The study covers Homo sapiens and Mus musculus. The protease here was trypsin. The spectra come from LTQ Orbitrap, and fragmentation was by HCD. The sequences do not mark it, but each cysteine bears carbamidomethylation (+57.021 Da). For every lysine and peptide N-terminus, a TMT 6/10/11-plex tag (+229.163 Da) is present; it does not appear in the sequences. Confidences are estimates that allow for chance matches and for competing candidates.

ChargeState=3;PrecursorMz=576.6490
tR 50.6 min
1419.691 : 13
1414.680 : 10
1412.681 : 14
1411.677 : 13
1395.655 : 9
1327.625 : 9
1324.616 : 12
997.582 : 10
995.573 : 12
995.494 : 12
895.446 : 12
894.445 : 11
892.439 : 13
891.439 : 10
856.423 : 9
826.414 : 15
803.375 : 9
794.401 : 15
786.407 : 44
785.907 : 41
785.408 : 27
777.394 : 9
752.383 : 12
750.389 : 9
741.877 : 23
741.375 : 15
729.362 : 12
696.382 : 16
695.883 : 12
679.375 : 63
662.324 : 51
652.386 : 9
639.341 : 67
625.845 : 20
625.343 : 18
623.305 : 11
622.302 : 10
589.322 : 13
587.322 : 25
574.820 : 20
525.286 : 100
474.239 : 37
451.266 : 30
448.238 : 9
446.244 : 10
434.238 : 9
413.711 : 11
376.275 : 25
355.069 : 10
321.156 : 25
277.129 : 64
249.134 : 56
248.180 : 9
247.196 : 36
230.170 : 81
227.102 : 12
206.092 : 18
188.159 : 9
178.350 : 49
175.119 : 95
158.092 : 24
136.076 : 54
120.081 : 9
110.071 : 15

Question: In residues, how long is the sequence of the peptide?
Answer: It has 9 residues.

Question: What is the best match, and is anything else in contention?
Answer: W[+31.9898]KEDVELYR
Confidence in the match: 90%

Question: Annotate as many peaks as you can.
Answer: 136.08 [Y immonium]; 158.09 [y1-NH3]; 175.12 [y1]; 230.17 [cleaved tag]; 321.16 [y2-NH3]; 434.24 [y3-NH3]; 448.24 [b1]; 451.27 [y3]; 525.29 [b4++]; 574.82 [b5++]; 639.34 [b6++]; 679.38 [y5]; 695.88 [b7++]; 696.38 [b7++ M+1]; 794.40 [y6]

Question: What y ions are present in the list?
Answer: y1, y3, y5 and y6.